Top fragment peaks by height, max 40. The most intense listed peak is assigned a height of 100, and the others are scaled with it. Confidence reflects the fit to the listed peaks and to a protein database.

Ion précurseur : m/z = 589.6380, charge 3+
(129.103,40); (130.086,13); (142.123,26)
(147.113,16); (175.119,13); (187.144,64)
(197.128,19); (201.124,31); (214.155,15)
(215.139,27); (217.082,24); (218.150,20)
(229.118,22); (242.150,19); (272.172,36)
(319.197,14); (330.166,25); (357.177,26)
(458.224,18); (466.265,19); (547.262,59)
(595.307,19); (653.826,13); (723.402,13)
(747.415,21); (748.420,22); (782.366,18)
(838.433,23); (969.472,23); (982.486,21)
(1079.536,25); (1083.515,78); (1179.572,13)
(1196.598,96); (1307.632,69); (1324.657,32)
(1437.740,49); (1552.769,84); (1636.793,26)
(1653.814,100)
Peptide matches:
#1 ITDLQLNMDKEFTAK (very strong)
Explained intensity: 81%
Bond coverage: 14 of 14
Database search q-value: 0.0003
Protein: YNCE-like beta-propeller domain-containing protein (NCAV_0415, A0A2K5APS5)
Species: Candidatus Nitrosocaldus
Labelled peaks:
(129.103,40) y1-H2O; (130.086,13) y1-NH3; (142.123,26) none
(147.113,16) y1; (175.119,13) none; (187.144,64) a2
(197.128,19) b2-H2O; (201.124,31) y2-NH3; (214.155,15) int(LQ-CO)
(215.139,27) b2; (217.082,24) int(TD); (218.150,20) y2
(229.118,22) int(DL); (242.150,19) int(LQ); (272.172,36) none
(319.197,14) y3; (330.166,25) b3; (357.177,26) int(DLQ)
(458.224,18) int(TDLQ); (466.265,19) y4; (547.262,59) none
(595.307,19) y5; (653.826,13) y11-H2O++; (723.402,13) y6
(747.415,21) none; (748.420,22) none; (782.366,18) none
(838.433,23) y7; (969.472,23) y8; (982.486,21) none
(1079.536,25) none; (1083.515,78) y9; (1179.572,13) y10-NH3
(1196.598,96) y10; (1307.632,69) y11-NH3; (1324.657,32) y11
(1437.740,49) y12; (1552.769,84) y13; (1636.793,26) y14-NH3
(1653.814,100) y14

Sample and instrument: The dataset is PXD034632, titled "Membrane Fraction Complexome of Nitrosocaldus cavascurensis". Biological source: Candidatus Nitrosocaldus cavascurensis. Experimental condition: material: cell membrane fraction; medium: freshwater medium with 1 mM ammonium chloride and 1 mM pyruvate; setting: bioreactor batch culture at 68 °C, pH 7.0; extract: n-dodecyl-beta-D-maltoside solubilized membrane proteins, blue-native PAGE gel bands. Peptides were produced with trypsin as the protease. The peptides were measured on Q Exactive HF. Fragments with a clear isotope pattern were recalculated as singly charged ions.